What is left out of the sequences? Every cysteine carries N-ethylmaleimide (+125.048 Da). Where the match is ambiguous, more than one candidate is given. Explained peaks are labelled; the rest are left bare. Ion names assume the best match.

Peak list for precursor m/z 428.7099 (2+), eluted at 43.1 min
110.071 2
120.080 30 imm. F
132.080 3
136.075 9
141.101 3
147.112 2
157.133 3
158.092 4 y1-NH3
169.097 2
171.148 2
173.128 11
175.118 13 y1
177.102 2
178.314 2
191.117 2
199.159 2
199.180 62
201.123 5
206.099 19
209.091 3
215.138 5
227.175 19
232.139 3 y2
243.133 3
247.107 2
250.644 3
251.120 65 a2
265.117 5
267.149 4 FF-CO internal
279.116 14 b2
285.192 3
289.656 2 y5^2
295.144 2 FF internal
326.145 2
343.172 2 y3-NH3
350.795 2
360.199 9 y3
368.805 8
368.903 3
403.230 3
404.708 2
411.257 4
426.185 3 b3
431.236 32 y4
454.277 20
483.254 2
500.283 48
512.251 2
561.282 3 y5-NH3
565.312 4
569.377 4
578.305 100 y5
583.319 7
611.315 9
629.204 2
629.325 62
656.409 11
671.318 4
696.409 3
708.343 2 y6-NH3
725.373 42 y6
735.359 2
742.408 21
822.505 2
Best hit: MFFAQGR
Confidence: 99%
Modified residues: none | Error: -1.0 ppm | Bond coverage: 6 of 6 | Stretches of unproven order: none

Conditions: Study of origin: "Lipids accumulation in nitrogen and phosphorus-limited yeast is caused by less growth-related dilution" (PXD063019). The study covers Yarrowia lipolytica and Rhodotorula toruloides. The digesting enzyme was trypsin. Which fragmentation method? HCD.